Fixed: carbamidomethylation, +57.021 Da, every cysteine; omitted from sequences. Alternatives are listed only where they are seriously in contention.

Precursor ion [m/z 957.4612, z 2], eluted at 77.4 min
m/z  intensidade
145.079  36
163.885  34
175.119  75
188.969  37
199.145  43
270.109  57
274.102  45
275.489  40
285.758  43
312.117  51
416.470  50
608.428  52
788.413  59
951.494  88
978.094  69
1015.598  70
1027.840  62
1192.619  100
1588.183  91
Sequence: SADMSMVQLYISNEIGR - 0.90
Monoisotopic mass: 1912.9023 Da
Mass error: +2.9 ppm
Bonds covered: 5 of 16
Source protein: V-type proton ATPase subunit a (MMYC01_209088, A0A175VTB0)
Taxon: Madurella mycetomatis
Order taken from the database: S1-D3, M4-V7, Q8-L9, I11-G16
Fragment ions: 1192.62 -> y10, 951.49 -> y8, 175.12 -> y1, 788.41 -> y7, 274.10 -> b3

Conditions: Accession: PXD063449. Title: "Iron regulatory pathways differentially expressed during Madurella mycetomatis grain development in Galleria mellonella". The origin of the sample is Madurella mycetomatis. Sample conditions: strain: MM55; material: mycelia; treatment: iron limitation; time: 7 days; medium: iron-deplete yeast nitrogen base with glucose and glutamine, pH 6.5; extract: SDS lysate, FASP tryptic digest. For digestion, trypsin was used. Peptides were fragmented with HCD and the spectra were recorded on Q Exactive.